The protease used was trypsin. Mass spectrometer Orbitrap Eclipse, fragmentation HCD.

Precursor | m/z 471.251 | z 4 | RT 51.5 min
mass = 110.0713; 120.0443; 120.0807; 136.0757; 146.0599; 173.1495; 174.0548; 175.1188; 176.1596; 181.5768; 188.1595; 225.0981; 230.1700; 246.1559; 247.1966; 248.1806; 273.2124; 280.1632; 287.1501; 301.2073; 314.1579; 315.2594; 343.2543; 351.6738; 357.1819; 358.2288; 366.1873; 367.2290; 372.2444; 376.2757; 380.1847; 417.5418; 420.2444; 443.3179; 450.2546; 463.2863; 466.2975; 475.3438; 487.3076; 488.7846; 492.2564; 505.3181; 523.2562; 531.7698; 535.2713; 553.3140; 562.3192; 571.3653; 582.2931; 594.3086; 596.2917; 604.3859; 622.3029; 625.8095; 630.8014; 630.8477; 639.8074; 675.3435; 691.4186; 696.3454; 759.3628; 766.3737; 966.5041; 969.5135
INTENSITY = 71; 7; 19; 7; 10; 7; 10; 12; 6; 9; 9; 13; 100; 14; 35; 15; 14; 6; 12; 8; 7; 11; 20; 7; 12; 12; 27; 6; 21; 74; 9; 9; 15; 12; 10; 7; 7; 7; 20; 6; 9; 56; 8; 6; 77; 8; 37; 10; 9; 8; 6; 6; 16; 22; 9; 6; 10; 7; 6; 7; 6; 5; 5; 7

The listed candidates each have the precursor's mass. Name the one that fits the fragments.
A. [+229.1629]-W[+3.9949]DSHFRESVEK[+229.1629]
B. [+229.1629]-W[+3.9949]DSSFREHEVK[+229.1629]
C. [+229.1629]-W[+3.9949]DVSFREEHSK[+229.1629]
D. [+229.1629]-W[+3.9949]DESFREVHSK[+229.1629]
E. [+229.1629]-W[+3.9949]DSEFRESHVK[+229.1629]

Selected: A, [+229.1629]-W[+3.9949]DSHFRESVEK[+229.1629].

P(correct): 90%
What each peak is: 110.0713 (immonium H), 120.0807 (immonium F), 225.0981 (int. SH), 230.1700 (intact tag), 376.2757 (y1), 380.1847 (b4++), 420.2444 (b1), 487.3076 (y2-H2O), 488.7846 (y6++), 505.3181 (y2), 523.2562 (b6-NH3++), 531.7698 (b6++), 535.2713 (b2), 553.3140 (y7-H2O++), 562.3192 (y7++), 594.3086 (a3), 596.2917 (b7++), 604.3859 (y3), 622.3029 (b3), 630.8014 (b8-H2O++), 630.8477 (y8++), 639.8074 (b8++), 691.4186 (y4), 759.3628 (b4)